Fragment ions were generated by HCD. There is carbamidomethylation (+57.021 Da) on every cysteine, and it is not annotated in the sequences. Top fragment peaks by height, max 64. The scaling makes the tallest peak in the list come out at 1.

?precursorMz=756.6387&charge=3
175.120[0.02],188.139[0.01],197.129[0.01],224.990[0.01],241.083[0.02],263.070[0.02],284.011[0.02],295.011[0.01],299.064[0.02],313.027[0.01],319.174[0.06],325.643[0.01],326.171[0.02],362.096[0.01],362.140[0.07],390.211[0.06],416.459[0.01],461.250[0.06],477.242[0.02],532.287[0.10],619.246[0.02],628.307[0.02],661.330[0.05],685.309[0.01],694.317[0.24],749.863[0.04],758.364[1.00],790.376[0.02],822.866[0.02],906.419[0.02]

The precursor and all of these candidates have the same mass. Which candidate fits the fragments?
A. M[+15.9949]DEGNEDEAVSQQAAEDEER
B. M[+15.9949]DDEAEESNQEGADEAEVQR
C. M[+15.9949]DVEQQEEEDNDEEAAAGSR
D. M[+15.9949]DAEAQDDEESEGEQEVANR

It's C: M[+15.9949]DVEQQEEEDNDEEAAAGSR. Match counts for b and y ions: 2 for A, 2 for B, 10 for C and 2 for D.

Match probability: 99%
Peak labels: y6 (532.287), b3 (362.140), y4 (390.211), y3 (319.174), y5 (461.250), y7 (661.330), y8 (790.376), y1 (175.120), b2 (263.070), b5 (619.246)